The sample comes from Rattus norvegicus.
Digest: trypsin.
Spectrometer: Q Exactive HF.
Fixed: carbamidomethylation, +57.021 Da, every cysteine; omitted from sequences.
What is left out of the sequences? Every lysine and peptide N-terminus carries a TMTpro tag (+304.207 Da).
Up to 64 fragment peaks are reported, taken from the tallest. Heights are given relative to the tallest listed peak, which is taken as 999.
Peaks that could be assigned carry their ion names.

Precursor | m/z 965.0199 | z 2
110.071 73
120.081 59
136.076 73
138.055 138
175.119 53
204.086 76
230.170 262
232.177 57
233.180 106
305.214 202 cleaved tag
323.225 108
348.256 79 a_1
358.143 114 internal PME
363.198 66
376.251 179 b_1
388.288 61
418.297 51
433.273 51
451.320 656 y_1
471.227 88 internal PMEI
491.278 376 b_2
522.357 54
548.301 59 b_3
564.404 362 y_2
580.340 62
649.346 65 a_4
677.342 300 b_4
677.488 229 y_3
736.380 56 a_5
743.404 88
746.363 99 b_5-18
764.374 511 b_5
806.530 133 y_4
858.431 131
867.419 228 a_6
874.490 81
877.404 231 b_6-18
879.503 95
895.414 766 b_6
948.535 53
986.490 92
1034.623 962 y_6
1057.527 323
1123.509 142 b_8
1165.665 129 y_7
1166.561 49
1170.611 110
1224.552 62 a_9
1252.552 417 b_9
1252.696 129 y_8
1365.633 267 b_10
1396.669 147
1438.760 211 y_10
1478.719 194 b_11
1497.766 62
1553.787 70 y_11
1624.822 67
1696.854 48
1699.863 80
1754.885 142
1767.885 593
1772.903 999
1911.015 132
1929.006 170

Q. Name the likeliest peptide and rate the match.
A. ADGESMPMEILK, probability 0.99
Another precursor seems to contribute: LDSTQVGEFLGDSTR (2+, m/z 965.00): y_1 175.119; y_3 363.198; b_6 948.535; y_13 1396.669; b_14 1754.885